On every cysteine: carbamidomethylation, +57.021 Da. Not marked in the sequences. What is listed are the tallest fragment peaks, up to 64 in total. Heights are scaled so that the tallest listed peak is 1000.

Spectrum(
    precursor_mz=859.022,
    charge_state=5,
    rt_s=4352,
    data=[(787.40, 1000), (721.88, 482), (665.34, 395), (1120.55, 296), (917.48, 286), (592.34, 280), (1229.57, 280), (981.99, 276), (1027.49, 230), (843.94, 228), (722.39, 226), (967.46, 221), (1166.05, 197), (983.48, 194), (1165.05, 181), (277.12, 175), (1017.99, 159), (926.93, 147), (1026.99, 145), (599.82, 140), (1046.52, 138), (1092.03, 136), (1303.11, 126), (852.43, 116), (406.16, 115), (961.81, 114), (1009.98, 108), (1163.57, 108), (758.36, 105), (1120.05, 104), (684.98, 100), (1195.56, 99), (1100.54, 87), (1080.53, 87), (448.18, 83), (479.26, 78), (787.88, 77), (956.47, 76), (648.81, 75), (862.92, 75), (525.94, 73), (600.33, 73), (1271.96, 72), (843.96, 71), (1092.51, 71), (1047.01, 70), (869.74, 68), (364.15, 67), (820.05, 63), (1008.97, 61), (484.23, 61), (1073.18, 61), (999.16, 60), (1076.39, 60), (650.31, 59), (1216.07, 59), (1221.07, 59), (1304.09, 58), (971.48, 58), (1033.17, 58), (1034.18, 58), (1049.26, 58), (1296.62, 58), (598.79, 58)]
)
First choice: VIEHIMEDLDTNADKQLSFEEFIMLMARLTWASHEK, 99%
Chemical formula: C190H296N48O59S3; Calculated monoisotopic mass: 4290.0799 Da; Backbone bonds with an ion: 20 of 35; From protein: Protein S100-A9 (S100A9, P06702); Protein's organism: Homo sapiens; Precursor neutral mass: 4290.074 Da
Labelled peaks: y8+ at 971.48, y10++ at 599.82, y11++ at 665.34, y12++ at 721.88, y13++ at 787.40, y14++ at 843.94, y15++ at 917.48, y16++ at 981.99, y17++ at 1046.52, y18++ at 1120.05, y19++ at 1163.57, y25+++ at 999.16, b4+ at 479.26, b5+ at 592.34, b7+ at 852.43, b8+ at 967.46, b8++ at 484.23, b9+ at 1080.53, b10+ at 1195.56, b11+ at 1296.62, b11++ at 648.81, b15++ at 862.92, b16++ at 926.93, b17++ at 983.48, b18++ at 1026.99, b19++ at 1100.54, b20++ at 1165.05, b21++ at 1229.57, b21+++ at 820.05, b22++ at 1303.11, b18-H2O++ at 1017.99, b19-NH3++ at 1092.03, b21-NH3++ at 1221.07, internal FE at 277.12, internal SFE at 364.15, internal FEE at 406.16, b18++ iso1 at 1027.49

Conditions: Material from Homo sapiens was analysed. Sample details: strain: FreeStyle 293-F; material: cells; treatment: vehicle (DMSO); time: 10 min. Enzyme: trypsin.